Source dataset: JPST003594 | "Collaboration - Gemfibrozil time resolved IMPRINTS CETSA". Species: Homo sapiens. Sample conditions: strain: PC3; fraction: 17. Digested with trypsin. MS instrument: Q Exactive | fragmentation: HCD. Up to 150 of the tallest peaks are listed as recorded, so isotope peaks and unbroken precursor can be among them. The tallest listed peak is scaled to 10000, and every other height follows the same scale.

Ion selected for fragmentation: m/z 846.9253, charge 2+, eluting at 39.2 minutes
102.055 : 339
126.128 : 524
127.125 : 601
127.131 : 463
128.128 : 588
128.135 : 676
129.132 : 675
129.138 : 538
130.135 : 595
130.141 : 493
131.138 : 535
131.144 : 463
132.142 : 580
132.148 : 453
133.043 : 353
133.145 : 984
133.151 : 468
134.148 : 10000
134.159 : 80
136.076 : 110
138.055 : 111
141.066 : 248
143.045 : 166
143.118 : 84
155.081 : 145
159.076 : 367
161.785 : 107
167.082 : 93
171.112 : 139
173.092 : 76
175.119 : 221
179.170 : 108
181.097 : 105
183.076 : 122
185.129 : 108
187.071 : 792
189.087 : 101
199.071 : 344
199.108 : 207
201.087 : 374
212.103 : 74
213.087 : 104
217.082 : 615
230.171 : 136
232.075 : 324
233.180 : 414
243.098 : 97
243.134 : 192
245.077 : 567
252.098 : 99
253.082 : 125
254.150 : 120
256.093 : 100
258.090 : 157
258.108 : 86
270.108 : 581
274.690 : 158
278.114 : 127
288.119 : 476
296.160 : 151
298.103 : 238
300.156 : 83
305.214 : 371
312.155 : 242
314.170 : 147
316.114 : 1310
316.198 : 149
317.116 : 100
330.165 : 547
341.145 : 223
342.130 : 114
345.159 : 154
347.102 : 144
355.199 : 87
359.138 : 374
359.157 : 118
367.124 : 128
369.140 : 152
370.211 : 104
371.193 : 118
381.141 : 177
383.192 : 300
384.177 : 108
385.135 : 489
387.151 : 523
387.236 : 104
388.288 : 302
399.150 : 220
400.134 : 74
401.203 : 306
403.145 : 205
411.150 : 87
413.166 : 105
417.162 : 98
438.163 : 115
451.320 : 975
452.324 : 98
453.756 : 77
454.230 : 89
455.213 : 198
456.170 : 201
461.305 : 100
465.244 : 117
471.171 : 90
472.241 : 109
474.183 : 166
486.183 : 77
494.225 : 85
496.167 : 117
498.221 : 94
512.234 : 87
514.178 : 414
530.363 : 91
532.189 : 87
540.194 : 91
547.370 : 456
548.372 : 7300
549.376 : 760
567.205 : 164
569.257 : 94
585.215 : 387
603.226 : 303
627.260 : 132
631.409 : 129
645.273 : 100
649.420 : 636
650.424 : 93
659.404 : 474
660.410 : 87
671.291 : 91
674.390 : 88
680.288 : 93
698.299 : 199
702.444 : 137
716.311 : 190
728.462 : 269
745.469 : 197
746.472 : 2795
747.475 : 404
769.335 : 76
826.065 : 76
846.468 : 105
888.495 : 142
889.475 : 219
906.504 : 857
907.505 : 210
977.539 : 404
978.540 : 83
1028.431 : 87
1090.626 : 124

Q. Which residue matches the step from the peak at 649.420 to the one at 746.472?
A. A residue mass of 97.053, that of proline (P), matches the observed gap of 97.052.

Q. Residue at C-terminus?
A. Lysine, K.

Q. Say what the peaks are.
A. [(102.055, "E immonium"), (126.128, "reporter ion"), (127.125, "reporter ion"), (127.131, "reporter ion"), (128.128, "reporter ion"), (128.135, "reporter ion"), (129.132, "reporter ion"), (129.138, "reporter ion"), (130.135, "reporter ion"), (130.141, "reporter ion"), (131.138, "reporter ion"), (131.144, "reporter ion"), (132.142, "reporter ion"), (132.148, "reporter ion"), (133.043, "C(cam) immonium"), (133.145, "reporter ion"), (133.151, "reporter ion"), (134.148, "reporter ion"), (134.159, "reporter ion"), (159.076, "a2"), (171.112, "PT-CO internal"), (173.092, "EA-CO internal"), (181.097, "PT-H2O internal"), (183.076, "EA-H2O internal"), (185.129, "LA internal"), (187.071, "b2"), (189.087, "SE-CO internal"), (199.071, "SE-H2O internal"), (199.108, "PT internal"), (201.087, "EA internal"), (217.082, "SE internal"), (232.075, "AC[+57.0215] internal"), (243.134, "EL internal"), (245.077, "DE internal"), (258.090, "C[+57.0215]P internal"), (288.119, "a3"), (296.160, "PTP internal"), (298.103, "b3-H2O"), (305.214, "cleaved tag"), (312.155, "SEL-H2O internal"), (314.170, "ELA internal"), (316.114, "b3"), (317.116, "b3 M+1"), (330.165, "SEL internal"), (345.159, "LAC[+57.0215] internal"), (359.138, "C[+57.0215]PT internal"), (359.157, "a4"), (369.140, "b4-H2O"), (387.151, "b4"), (401.203, "ASEL internal"), (403.145, "DEAS internal"), (417.162, "EASE internal"), (451.320, "y1"), (452.324, "y1 M+1"), (456.170, "b5-H2O"), (474.183, "b5"), (530.363, "y2-H2O"), (548.372, "y2"), (549.376, "y2 M+1"), (585.215, "b6-H2O"), (603.226, "b6"), (631.409, "y3-H2O"), (649.420, "y3"), (650.424, "y3 M+1"), (698.299, "b7-H2O"), (716.311, "b7"), (728.462, "y4-H2O"), (746.472, "y4"), (747.475, "y4 M+1"), (769.335, "b8-H2O"), (888.495, "y5-H2O"), (889.475, "y5-NH3"), (906.504, "y5"), (907.505, "y5 M+1"), (977.539, "y6"), (978.540, "y6 M+1"), (1090.626, "y7")]

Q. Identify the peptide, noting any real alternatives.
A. ADEASELAC[+57.0215]PTPK[+304.2071]
ID confidence: 99%